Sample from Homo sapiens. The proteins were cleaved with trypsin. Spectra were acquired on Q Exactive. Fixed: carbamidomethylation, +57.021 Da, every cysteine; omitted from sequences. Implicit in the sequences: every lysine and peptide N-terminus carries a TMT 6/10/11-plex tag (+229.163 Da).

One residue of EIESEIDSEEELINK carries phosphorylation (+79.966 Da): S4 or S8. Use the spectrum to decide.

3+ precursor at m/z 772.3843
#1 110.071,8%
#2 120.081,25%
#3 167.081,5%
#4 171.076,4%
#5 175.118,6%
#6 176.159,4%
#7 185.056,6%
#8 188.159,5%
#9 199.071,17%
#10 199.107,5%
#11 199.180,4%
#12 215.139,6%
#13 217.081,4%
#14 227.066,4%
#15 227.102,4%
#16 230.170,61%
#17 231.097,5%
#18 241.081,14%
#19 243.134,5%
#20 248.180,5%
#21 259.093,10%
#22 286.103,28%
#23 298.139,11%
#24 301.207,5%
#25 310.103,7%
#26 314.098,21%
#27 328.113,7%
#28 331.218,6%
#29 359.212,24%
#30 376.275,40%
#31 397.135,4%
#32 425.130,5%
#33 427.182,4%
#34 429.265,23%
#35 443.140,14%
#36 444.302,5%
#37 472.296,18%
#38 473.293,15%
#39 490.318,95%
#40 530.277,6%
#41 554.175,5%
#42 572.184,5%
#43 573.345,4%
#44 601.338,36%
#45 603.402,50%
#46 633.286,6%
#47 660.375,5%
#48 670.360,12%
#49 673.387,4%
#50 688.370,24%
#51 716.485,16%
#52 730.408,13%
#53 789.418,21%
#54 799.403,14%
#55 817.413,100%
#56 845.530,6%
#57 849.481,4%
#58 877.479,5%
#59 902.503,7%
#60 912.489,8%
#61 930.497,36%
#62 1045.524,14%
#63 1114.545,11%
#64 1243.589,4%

Judged by b4 at 688.370, b5 at 817.413 and b6 at 930.497, the fit is to S8 and not to S4. S8 is the modified position, so the peptide reads EIESEIDS[Phospho]EEELINK.

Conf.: secure, 99%
Marked peaks:
y1	376.275
y2	490.318
y3	603.402
y4	716.485
y5	845.530
b1	359.212
b2	472.296
b3	601.338
b4	688.370
b5	817.413
b6	930.497
b7	1045.524
y2-NH3	473.293
b4-H2O	670.360
b5-H2O	799.403
b6-H2O	912.489
b8-H3PO4	1114.545
b9-H3PO4	1243.589
a1	331.218
a2	444.302
a3	573.345
a4	660.375
a5	789.418
a6	902.503
int. ES-H2O	199.071
int. IE-CO	215.139
int. ES	217.081
int. EE-CO	231.097
int. EE-H2O	241.081
int. IE	243.134
int. EE	259.093
intact tag	230.170